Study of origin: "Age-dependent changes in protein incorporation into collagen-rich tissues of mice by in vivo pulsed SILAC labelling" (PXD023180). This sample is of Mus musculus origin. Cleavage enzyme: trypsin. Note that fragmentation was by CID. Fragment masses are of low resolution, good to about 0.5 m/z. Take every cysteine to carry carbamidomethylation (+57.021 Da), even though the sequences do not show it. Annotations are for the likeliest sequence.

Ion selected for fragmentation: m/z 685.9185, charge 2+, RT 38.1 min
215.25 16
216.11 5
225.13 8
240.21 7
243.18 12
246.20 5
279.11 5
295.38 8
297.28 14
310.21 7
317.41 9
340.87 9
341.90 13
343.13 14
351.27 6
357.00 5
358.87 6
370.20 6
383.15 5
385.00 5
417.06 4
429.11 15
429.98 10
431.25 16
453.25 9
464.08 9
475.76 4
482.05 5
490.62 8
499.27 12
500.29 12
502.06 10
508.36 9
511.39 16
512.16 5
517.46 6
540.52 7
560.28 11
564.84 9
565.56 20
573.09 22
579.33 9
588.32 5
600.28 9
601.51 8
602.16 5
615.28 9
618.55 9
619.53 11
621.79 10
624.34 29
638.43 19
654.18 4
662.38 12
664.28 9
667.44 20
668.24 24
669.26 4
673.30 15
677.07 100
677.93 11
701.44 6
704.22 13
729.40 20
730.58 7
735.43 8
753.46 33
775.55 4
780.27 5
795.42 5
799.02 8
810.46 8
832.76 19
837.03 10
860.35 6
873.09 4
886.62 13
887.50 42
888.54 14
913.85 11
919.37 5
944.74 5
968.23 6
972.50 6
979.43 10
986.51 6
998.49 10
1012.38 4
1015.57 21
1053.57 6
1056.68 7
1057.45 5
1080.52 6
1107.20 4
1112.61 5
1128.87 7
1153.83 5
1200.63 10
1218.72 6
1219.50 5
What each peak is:
m/z 240.21: y2 +SK(+6.02)
m/z 297.28: y3 +G
m/z 511.39: y5 +TI
m/z 624.34: y6 +L
m/z 753.46: y7 +E
m/z 887.50: y8 +K(+6.02)
m/z 1015.57: y9 +Q
m/z 508.36: y9^2
m/z 1128.87: y10 +I
m/z 564.84: y10^2
m/z 243.18: b2 +EL
m/z 618.55: b5 +IQK(+6.02)
m/z 1218.72: b11
m/z 279.11: y3-H2O
m/z 735.43: y7-H2O
m/z 225.13: b2-H2O
m/z 600.28: b5-H2O
m/z 729.40: b6-H2O
m/z 1056.68: b9-H2O
m/z 1200.63: b11-H2O
m/z 215.25: a2
m/z 677.07: parent-H2O^2
m/z 730.58: b6-H2O+i
m/z 888.54: y8+i
Best hit: ELIQK(+6.02)ELTIGSK(+6.02), 99%
Modified residues: a heavy SILAC label on K5 and a heavy SILAC label on K12
Elemental formula: C48[13C]12H107N15O20
Theoretical neutral mass: 1369.8219 Da
Error: +0.4 ppm
Cleavages seen: 9 of 11
From protein: Protein S100-A6 (S100a6, P14069)
Protein's organism: Mus musculus
Observed mass: 1369.822 Da
Order not shown by the fragments: E1-L2, T8-I9